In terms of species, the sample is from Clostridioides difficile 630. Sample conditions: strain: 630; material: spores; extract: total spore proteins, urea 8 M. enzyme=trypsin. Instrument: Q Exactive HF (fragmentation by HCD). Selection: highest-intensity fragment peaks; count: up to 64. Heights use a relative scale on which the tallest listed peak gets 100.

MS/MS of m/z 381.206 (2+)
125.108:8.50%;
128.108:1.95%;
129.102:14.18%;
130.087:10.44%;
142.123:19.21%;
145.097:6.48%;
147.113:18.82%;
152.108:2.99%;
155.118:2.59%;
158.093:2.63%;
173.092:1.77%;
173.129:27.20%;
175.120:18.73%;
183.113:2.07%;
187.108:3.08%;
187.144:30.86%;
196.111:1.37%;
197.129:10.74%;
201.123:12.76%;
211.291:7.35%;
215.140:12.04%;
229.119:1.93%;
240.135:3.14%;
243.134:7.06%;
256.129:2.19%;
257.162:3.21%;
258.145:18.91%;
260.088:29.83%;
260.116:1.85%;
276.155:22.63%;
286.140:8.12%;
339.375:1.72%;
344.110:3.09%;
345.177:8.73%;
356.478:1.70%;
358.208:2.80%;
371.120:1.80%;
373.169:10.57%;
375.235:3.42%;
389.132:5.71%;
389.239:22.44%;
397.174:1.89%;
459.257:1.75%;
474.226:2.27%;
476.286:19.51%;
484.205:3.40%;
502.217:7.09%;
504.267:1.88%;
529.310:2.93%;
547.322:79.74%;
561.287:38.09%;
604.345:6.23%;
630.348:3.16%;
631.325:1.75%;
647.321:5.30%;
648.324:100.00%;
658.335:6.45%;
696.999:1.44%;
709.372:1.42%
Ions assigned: 129.10 -> y(1)-H2O, 130.09 -> y(1)-NH3, 147.11 -> y(1), 173.13 -> a(2), 183.11 -> b(2)-H2O, 201.12 -> b(2), 215.14 -> int(LE-CO), 229.12 -> int(DL), 240.14 -> b(3)-H2O, 243.13 -> int(LE), 258.15 -> b(3), 260.09 -> int(SGD), 276.16 -> y(2), 286.14 -> int(GDL), 345.18 -> a(4), 373.17 -> b(4), 389.24 -> y(3), 504.27 -> y(4), 561.29 -> y(5), 648.32 -> y(6)
Proposed peptide: LSGDLEK - almost certain
Molecular formula: C32H56N8O13
Calculated monoisotopic mass: 760.3967 Da
Protein: endopeptidase La (CD630_05640, Q189A7)
Residues: 454-460
Observed mass: 760.397 Da